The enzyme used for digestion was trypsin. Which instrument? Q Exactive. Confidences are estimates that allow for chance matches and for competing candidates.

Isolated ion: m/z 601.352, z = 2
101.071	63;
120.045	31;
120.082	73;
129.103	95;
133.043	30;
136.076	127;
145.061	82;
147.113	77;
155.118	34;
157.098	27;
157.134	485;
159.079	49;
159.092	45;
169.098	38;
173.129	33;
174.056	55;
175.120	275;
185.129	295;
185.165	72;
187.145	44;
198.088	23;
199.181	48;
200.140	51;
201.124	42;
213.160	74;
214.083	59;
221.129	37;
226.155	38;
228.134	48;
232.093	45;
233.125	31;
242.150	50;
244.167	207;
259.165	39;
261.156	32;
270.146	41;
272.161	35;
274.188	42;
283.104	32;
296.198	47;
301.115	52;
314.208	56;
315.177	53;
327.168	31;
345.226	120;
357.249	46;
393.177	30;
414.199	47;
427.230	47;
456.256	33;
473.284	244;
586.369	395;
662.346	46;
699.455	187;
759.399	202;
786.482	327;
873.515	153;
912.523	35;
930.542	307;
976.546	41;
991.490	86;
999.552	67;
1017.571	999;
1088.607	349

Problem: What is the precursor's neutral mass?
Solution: Taking the proton mass 1.00728 off the m/z and then multiplying by 2 gives 1200.689 Da.

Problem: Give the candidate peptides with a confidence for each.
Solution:
1) LASGSSLLQAVR (prob. 99%)

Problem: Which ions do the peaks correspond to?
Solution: y(1) +R (175.120) | y(2) +V (274.188) | y(3) +A (345.226) | y(4) +Q (473.284) | y(5) +L (586.369) | y(6) +L (699.455) | y(7) +S (786.482) | y(8) +S (873.515) | y(9) +G (930.542) | y(10) +S (1017.571) | y(11) +A (1088.607) | b(2) +LA (185.129) | b(3) +S (272.161) | y(4)-NH3 (456.256) | y(9)-H2O (912.523) | y(10)-H2O (999.552) | a(2) (157.134) | a(3) (244.167) | internal SG (145.061) | internal AS (159.079) | internal SL-CO (173.129) | internal SL (201.124) | internal SGS-H2O (214.083) | internal SGS (232.093) | internal LQ (242.150) | imm Q (101.071)
Probably mixed in: VLTMPSAELSR (2+, m/z 602.33): b(2) (213.160) | b(3) (314.208) | y(6) (662.346) | y(7) (759.399) | y(9) (991.490)